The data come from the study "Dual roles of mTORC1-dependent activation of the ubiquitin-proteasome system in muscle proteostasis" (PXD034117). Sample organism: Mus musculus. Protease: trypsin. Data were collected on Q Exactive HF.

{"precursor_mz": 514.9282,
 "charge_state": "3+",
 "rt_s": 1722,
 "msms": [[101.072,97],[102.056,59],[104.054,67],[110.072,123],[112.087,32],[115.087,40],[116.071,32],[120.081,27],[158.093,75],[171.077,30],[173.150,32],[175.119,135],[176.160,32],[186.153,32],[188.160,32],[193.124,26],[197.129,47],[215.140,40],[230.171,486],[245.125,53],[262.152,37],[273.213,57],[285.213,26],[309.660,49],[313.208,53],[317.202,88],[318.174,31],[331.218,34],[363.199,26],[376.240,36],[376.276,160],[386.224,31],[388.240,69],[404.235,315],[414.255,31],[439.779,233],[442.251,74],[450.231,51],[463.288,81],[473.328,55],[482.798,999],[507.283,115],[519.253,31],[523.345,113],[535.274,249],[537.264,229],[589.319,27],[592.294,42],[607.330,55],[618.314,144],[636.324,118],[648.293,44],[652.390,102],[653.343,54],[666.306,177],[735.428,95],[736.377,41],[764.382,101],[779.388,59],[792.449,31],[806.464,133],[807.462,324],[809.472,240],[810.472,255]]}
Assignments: 230.171 tag ion; 404.235 b2; 535.274 b3; 537.264 y5; 666.306 y6; 618.314 b4-H2O; 175.119 y1; 636.324 b4; 507.283 a3; 764.382 b5; 101.072 immonium Q; 317.202 b1; 158.093 y1-NH3; 104.054 immonium M; 102.056 immonium E; 779.388 y7; 245.125 y2-NH3; 450.231 y4; 648.293 y6-H2O; 262.152 y2; 376.240 a2; 112.087 immonium R-NH3; 386.224 b2-H2O; 519.253 y5-H2O; 363.199 y3
Candidate: [TMT6plex]-SSMTQLESSTSR (high)
Calculated monoisotopic mass: 1541.7558 Da
Error: +4.5 ppm
Matched intensity: 42%
Backbone bonds with an ion: 11 of 11
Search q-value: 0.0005
Protein's organism: Mus musculus
Measured neutral mass: 1541.763 Da